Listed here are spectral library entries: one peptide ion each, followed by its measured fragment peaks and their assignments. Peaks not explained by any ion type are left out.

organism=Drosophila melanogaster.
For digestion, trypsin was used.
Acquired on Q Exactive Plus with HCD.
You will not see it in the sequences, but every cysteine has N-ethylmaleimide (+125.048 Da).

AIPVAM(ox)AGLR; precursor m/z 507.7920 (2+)
72.0816 (20) [imm. V]
86.0971 (55) [imm. L/I]
157.1337 (25) [a2+]
169.1337 (25) [int PV-CO]
171.1130 (8) [int VA]
175.1190 (9) [y1+]
185.1285 (7) [b2+]
197.1287 (16) [int PV]
268.1655 (3) [int PVA]
383.7321 (10) [y8-CH4SO++]
415.7315 (100) [y8++]
563.2982 (3) [y5+]
570.3370 (7) [y6-CH4SO+]
634.3342 (26) [y6+]
733.4043 (6) [y7+]
766.4572 (7) [y8-CH4SO+]
830.4567 (17) [y8+]
Confidence: 99%

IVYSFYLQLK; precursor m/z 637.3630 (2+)
101.0714 (7) [imm. Q]
120.0811 (21) [imm. F]
129.1025 (26) [y1-H2O+]
130.0864 (14) [y1-NH3+]
136.0759 (41) [imm. Y]
147.1129 (25) [y1+]
185.1650 (100) [a2+]
213.1600 (51) [b2+]
242.1497 (7) [int LQ]
260.1974 (14) [y2+]
371.2295 (9) [y3-NH3+]
388.2552 (7) [y3+]
501.3397 (9) [y4+]
664.4055 (8) [y5+]
811.4709 (13) [y6+]
898.5057 (20) [y7+]
1061.5677 (45) [y8+]
1160.6340 (7) [y9+]
Confidence: 99%